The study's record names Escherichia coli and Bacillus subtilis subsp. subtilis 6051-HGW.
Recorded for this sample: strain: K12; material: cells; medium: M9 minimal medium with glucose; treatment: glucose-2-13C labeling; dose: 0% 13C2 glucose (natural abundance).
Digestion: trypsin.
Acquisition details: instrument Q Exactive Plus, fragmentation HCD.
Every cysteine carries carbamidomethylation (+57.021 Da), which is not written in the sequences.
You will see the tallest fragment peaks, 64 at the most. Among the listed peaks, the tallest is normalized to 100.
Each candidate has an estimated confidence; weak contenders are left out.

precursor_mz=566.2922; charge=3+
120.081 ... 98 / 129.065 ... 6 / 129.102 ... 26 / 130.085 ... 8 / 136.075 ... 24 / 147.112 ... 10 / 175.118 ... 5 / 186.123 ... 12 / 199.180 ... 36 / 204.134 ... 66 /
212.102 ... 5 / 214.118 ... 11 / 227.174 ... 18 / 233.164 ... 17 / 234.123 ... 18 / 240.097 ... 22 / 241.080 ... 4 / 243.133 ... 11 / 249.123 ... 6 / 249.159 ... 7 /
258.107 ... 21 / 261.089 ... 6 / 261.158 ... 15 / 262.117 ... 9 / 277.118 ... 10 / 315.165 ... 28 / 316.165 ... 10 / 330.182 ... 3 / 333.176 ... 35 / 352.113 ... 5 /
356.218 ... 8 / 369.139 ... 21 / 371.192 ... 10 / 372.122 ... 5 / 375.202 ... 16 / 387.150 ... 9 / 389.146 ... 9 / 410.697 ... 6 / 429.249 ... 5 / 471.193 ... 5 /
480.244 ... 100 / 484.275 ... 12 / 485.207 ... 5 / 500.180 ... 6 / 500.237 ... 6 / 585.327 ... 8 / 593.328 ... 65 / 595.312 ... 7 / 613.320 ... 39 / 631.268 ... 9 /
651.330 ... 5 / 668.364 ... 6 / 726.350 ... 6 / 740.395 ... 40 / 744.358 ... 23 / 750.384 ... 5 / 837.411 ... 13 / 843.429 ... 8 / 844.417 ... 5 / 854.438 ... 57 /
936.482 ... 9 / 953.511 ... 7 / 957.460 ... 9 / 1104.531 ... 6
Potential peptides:
- LLEQEMVNFLFEGK: 99%
Modifications: none; Chemical formula: C78H121N17O23S; Calculated monoisotopic mass: 1695.8542 Da; Precursor error: +0.3 ppm; Share of listed intensity explained: 88%; Cleavages seen: 12 of 13; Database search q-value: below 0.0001; Source protein: Probable Fe(2+)-trafficking protein (yggX, P0A8P4); Position in protein: 65-78; Protein's organism: Escherichia coli; Measured neutral mass: 1695.855 Da; Order not fixed by the main ion series: none
Peak annotations:
m/z 147.112: y1
m/z 204.134: y2
m/z 333.176: y3
m/z 480.244: y4
m/z 593.328: y5
m/z 740.395: y6
m/z 854.438: y7
m/z 953.511: y8
m/z 227.174: b2
m/z 356.218: b3
m/z 484.275: b4
m/z 613.320: b5
m/z 744.358: b6
m/z 843.429: b7
m/z 957.460: b8
m/z 1104.531: b9
m/z 129.102: y1-H2O
m/z 130.085: y1-NH3
m/z 186.123: y2-H2O
m/z 315.165: y3-H2O
m/z 837.411: y7-NH3
m/z 936.482: y8-NH3
m/z 595.312: b5-H2O
m/z 726.350: b6-H2O
m/z 199.180: a2
m/z 585.327: a5
m/z 214.118: int. VN
m/z 233.164: int. FL-CO
m/z 234.123: int. NF-CO
m/z 240.097: int. EQ-H2O
m/z 243.133: int. LE
m/z 249.123: int. FE-CO
m/z 258.107: int. EQ
m/z 261.089: int. EM
m/z 261.158: int. FL
m/z 262.117: int. NF
m/z 277.118: int. FE
m/z 369.139: int. EQE-H2O
m/z 371.192: int. LEQ
m/z 375.202: int. NFL
m/z 387.150: int. EQE
m/z 389.146: int. QEM
m/z 500.237: int. LEQE
m/z 120.081: immonium F